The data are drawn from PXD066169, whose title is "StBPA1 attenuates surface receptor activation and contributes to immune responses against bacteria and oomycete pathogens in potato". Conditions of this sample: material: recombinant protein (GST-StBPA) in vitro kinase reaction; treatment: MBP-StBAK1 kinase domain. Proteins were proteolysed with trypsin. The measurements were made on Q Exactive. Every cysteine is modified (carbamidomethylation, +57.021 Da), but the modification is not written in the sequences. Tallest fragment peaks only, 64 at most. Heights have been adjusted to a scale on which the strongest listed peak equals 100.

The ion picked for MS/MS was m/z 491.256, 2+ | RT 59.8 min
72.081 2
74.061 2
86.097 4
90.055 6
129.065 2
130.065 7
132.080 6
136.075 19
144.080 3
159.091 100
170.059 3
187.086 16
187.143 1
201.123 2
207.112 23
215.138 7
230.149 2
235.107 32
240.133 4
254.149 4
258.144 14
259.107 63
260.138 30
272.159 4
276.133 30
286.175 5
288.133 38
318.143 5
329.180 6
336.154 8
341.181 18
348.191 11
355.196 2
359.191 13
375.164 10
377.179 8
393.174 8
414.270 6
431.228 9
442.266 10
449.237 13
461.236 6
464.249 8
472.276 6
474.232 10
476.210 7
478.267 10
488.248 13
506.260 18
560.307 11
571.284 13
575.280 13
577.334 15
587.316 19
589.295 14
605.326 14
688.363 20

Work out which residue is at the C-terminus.
Alanine (A).

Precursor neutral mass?
980.497 Da, from (m/z − 1.00728) × 2.

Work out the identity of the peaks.
- imm(V), 72.081
- imm(T), 74.061
- imm(L/I), 86.097
- y_1, 90.055
- imm(Y), 136.075
- imm(W), 159.091
- internal LT-CO, 187.143
- internal VT, 201.123
- a_2, 207.112
- internal LT, 215.138
- b_2, 235.107
- internal TGV-H2O, 240.133
- internal LTG-H2O, 254.149
- internal TGV, 258.144
- internal TW-CO, 260.138
- internal LTG, 272.159
- y_2, 276.133
- internal ALT, 286.175
- internal TW, 288.133
- b_3, 348.191
- internal TGVT, 359.191
- y_3, 377.179
- b_4-H2O, 431.228
- b_4, 449.237
- a_5, 478.267
- b_5-H2O, 488.248
- b_5, 506.260
- a_6, 577.334
- b_6-H2O, 587.316
- b_6, 605.326
- b_7-H2O, 688.363

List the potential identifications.
YALTGVTWA 0.99

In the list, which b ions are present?
b2, b3, b4, b5 and b6.

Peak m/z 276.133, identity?
The ion observed at m/z 276.133 is y_2. It represents the last 2 residues (WA), charge 1+.